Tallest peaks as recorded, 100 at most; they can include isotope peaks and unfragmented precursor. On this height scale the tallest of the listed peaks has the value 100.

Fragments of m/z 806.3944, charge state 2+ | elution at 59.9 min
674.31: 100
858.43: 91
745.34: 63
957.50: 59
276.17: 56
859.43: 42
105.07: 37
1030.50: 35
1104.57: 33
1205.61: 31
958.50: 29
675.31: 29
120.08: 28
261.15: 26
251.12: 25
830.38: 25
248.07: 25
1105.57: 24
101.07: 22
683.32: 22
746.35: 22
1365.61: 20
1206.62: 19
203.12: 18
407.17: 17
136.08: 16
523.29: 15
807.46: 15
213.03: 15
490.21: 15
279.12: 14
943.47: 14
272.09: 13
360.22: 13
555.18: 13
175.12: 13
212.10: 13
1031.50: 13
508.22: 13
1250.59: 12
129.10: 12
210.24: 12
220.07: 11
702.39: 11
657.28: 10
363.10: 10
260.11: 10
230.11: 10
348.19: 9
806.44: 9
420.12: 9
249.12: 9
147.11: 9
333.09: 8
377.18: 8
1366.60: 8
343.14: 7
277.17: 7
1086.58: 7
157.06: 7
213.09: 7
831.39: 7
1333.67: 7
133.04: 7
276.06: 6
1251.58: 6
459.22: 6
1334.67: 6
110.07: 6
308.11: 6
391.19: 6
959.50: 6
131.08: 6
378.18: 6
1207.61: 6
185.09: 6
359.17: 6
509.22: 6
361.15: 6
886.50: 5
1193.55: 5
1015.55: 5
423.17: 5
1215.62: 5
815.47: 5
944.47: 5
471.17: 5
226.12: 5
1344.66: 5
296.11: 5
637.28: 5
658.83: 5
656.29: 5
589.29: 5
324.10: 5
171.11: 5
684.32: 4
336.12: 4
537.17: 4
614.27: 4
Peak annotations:
y1 +R: 175.12
y2 +T: 276.17
y3 +D: 391.19
y6 +PGE: 674.31
y7 +A: 745.34
y8 +L: 858.43
y9 +V: 957.50
y10 +F: 1104.57
y11 +T: 1205.61
y12 +Q: 1333.67
b2 +FM: 279.12
b3 +Q: 407.17
b4 +T: 508.22
y6-H2O: 656.29
y6-NH3: 657.28
y12-NH3++: 658.83
b4-H2O: 490.21
b5-H2O: 637.28
a2: 251.12
internal QT-H2O: 212.10
internal APG: 226.12
internal QT: 230.11
internal TF: 249.12
internal MQ: 260.11
internal MQT-H2O: 343.14
internal TFV: 348.19
internal QTF-H2O: 359.17
internal MQT: 361.15
internal QTF: 377.18
Q immonium: 101.07
F immonium: 120.08
y2 iso1: 277.17
b4 iso1: 509.22
y6 iso1: 675.31
y7 iso1: 746.35
y8 iso1: 859.43
y9 iso1: 958.50
y9 iso2: 959.50
y10 iso1: 1105.57
y11 iso1: 1206.62
y11 iso2: 1207.61
y12 iso1: 1334.67
Suggested sequence: FMQTFVLAPGEDTR [0.99]
Modified residues: none | Mass error: -1.3 ppm | Bond coverage: 10 of 13 | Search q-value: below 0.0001 | From protein: Ras GTPase-activating protein-binding protein 1-like (LOC116297612, A0A6P8I1S4) | Position in protein: 116-129 | Residues whose order the peaks leave open: F1-M2, P9-E11

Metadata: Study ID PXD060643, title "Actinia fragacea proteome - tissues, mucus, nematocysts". The sample was sourced from Actinia fragacea. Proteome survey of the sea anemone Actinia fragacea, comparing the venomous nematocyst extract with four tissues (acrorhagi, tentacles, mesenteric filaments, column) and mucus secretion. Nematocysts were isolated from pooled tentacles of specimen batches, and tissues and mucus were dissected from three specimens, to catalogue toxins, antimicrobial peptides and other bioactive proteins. Experimental condition: material: nematocysts; extract: SDT buffer protein extract, trypsin digest. Cleavage enzyme: trypsin. Spectra from Q Exactive HF.